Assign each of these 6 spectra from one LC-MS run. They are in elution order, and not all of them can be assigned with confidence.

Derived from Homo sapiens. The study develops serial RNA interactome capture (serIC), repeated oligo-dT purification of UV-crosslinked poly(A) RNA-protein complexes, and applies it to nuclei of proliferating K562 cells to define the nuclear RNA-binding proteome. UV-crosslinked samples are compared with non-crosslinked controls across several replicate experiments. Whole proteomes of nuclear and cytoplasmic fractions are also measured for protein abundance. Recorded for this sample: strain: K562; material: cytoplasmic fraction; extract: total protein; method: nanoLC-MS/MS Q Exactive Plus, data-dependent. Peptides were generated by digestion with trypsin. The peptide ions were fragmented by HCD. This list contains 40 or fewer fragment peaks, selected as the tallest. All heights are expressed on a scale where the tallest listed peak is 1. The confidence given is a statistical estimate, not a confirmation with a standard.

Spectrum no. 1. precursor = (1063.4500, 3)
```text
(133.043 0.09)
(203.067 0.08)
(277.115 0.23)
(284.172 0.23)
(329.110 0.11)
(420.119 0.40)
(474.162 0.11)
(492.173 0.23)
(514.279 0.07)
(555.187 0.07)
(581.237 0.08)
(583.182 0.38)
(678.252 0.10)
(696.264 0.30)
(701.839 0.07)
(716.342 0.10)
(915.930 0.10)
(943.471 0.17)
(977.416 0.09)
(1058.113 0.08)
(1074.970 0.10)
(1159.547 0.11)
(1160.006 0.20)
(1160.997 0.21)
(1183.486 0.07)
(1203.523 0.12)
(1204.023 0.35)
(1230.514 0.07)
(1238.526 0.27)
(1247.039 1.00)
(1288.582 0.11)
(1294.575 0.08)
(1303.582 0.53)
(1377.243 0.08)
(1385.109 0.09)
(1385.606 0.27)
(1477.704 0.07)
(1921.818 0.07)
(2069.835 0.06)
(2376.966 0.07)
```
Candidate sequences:
  DSGC(cam)YISSGNSDN(deam)GKEDLESENLSDMVHK - medium
  DSGC(cam)YISSGN(deam)SDNGKEDLESENLSDMVHK - very low
The doubt is over which residue is modified.
Neutral mass: 3187.328 Da
Marked peaks (best match): 133.043 C(cam) immonium, 203.067 b2, 284.172 y2, 420.119 b4, 514.279 y4, 555.187 a5, 583.182 b5, 678.252 b6-18, 696.264 b6, 716.342 y6, 915.930 y16^2+, 943.471 y8, 1159.547 y10, 1160.006 y21^2+, 1203.523 y22^2+, 1238.526 y23-17^2+, 1247.039 y23^2+, 1288.582 y11, 1294.575 y24-18^2+, 1303.582 y24^2+, 1385.109 y25^2+, 1385.606 y25^2+ isotope

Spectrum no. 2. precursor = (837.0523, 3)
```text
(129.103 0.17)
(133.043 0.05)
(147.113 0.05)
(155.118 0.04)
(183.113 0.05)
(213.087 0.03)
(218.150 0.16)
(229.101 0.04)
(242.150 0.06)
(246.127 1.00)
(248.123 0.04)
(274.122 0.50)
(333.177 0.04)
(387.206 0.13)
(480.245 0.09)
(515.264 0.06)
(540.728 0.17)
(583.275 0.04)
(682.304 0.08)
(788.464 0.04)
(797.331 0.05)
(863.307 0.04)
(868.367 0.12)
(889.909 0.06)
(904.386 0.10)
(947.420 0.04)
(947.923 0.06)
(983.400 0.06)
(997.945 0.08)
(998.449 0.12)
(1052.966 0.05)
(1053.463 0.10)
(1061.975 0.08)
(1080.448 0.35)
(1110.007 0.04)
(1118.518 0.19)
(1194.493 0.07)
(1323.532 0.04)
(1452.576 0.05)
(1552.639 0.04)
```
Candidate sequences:
  C(cam)ILQTDVKVEENPDADSDFDAK - high
Elemental formula: C105H165N27O42S; Theoretical neutral mass: 2508.1326 Da; Neutral mass: 2508.135 Da; Stretches of unproven order: C1-I2, V7-V9, S17-D18
Marked peaks: 129.103 y1-18, 133.043 a1, 147.113 y1, 213.087 internal PD, 218.150 y2, 242.150 internal LQ, 246.127 a2, 274.122 b2, 333.177 y3, 387.206 b3, 480.245 y4, 515.264 b4, 540.728 y10^2+, 682.304 y6, 797.331 y7, 868.367 y8, 889.909 y16^2+, 947.420 y17^2+, 947.923 y17^2+ isotope, 983.400 y9, 997.945 y18^2+, 998.449 y18^2+ isotope, 1052.966 y19-18^2+, 1053.463 y19-17^2+, 1061.975 y19^2+, 1080.448 y10, 1110.007 y20-17^2+, 1118.518 y20^2+, 1194.493 y11, 1323.532 y12, 1452.576 y13

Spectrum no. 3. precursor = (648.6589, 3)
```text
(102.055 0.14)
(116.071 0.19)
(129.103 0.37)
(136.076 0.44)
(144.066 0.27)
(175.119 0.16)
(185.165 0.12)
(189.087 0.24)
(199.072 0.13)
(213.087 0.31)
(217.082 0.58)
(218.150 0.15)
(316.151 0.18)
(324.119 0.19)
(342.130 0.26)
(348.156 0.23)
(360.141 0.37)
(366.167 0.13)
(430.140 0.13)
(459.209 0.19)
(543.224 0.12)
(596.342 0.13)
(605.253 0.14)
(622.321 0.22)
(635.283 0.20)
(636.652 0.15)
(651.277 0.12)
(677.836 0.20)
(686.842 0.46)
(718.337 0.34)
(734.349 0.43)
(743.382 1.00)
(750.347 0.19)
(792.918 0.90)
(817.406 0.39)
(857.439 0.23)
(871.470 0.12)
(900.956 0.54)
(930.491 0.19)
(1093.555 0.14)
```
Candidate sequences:
  (ac)-TSEVIEDEKQFYSKAK - high
Elemental formula: C86H134N20O31; Theoretical neutral mass: 1942.9524 Da; Neutral mass: 1942.955 Da; Stretches of unproven order: D7-K9, Q10-F11, Y12-K14, A15-K16
Marked peaks: 102.055 E immonium, 116.071 a1, 129.103 y1-18, 136.076 Y immonium, 144.066 b1, 189.087 internal SE-28, 199.072 internal SE-18, 213.087 b2-18, 217.082 internal SE, 218.150 y2, 316.151 internal SEV, 342.130 b3-18, 360.141 b3, 459.209 b4, 596.342 y5, 622.321 y10^2+, 677.836 y11-18^2+, 686.842 y11^2+, 743.382 y12^2+, 792.918 y13^2+, 857.439 y14^2+, 871.470 y7, 900.956 y15^2+

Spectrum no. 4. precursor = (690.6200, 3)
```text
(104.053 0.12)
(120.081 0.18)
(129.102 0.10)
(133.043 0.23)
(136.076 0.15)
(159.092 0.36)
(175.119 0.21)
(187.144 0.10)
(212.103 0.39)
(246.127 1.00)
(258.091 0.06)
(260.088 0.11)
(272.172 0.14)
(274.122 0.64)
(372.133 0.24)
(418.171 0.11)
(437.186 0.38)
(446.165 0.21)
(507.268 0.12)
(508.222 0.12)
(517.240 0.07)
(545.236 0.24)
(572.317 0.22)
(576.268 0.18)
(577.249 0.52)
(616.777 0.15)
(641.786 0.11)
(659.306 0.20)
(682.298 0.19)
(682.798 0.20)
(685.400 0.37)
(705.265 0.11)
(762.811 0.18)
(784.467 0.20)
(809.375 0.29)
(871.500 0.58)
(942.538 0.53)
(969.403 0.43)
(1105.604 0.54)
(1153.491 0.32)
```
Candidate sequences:
  SGDWVC(cam)PNPSC(cam)GNMNFAR isolated at M+1 - fairly high
Elemental formula: C85H125N27O28S3; Theoretical neutral mass: 2067.8350 Da; Neutral mass: 2068.838 Da (M+1 peak); Stretches of unproven order: S1-D3, P7-N8, P9-S10, G12-M14, N15-A17
Marked peaks: 104.053 M immonium, 120.081 F immonium, 133.043 C(cam) immonium, 159.092 W immonium, 175.119 y1, 260.088 b3, 372.133 internal C(cam)PN, 418.171 a4, 446.165 b4, 507.268 y4, 517.240 a5, 545.236 b5, 577.249 y10^2+, 682.798 y12^2+, 705.265 b6, 762.811 y13^2+, 809.375 y7, 969.403 y8, 1153.491 y10

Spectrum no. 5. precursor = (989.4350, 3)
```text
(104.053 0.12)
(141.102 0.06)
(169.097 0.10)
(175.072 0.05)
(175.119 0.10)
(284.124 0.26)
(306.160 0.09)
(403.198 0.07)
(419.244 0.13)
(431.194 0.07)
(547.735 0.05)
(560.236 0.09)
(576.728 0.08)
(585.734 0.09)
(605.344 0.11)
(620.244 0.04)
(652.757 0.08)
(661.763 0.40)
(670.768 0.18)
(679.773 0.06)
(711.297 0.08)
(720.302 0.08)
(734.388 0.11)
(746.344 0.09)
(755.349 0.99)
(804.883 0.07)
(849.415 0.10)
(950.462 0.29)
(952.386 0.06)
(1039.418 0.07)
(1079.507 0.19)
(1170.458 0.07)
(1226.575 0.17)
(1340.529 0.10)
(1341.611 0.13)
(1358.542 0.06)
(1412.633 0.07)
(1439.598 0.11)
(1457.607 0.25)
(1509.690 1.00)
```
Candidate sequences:
  SSSGSSDSKESMSTVPADFETDESVLMR - high
Elemental formula: C119H192N32O52S2; Theoretical neutral mass: 2965.2805 Da; Neutral mass: 2965.283 Da; Stretches of unproven order: S3-E10, S13-T14, S24-V25
Marked peaks: 104.053 M immonium, 141.102 internal PA-28, 169.097 internal PA, 175.072 b2, 175.119 y1, 284.124 internal PAD, 306.160 y2, 419.244 y3, 431.194 internal PADF, 560.236 internal PADFE, 576.728 b12-18^2+, 585.734 b12^2+, 605.344 y5, 620.244 b13-18^2+, 670.768 b14-18^2+, 679.773 b14^2+, 720.302 b15-18^2+, 734.388 y6, 746.344 y13-18^2+, 755.349 y13^2+, 804.883 y14^2+, 849.415 y7, 950.462 y8, 952.386 b10, 1039.418 b11, 1079.507 y9, 1170.458 b12, 1226.575 y10, 1340.529 b14-18, 1341.611 y11, 1358.542 b14, 1412.633 y12, 1439.598 b15-18, 1457.607 b15, 1509.690 y13

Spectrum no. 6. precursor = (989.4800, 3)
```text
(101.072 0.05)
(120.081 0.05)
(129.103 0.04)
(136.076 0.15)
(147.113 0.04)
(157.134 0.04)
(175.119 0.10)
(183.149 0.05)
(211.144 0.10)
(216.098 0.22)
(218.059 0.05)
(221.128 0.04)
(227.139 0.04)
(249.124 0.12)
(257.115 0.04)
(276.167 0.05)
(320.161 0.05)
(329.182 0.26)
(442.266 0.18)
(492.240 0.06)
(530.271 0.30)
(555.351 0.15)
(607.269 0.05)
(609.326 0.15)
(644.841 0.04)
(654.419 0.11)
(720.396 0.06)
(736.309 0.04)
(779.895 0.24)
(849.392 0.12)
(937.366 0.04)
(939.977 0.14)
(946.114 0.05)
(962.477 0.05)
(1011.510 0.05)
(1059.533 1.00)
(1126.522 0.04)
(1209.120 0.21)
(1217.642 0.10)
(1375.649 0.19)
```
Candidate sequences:
  SQLLLVNSTQDNNYGC(cam)VPLLEDSETR isolated at M+1 - fairly high
Elemental formula: C124H201N35O47S; Theoretical neutral mass: 2964.4135 Da; Neutral mass: 2965.418 Da (M+1 peak); Stretches of unproven order: S1-Q2, N7-Y14, G15-V17, S23-E24
Marked peaks: 101.072 Q immonium, 136.076 Y immonium, 175.119 y1, 183.149 internal PL-28, 211.144 internal PL, 216.098 b2, 218.059 internal GC(cam), 276.167 y2, 329.182 b3, 442.266 b4, 492.240 y4, 530.271 y9^2+, 555.351 b5, 607.269 y5, 654.419 b6, 736.309 y6, 849.392 y7, 962.477 y8, 1059.533 y9, 1375.649 y12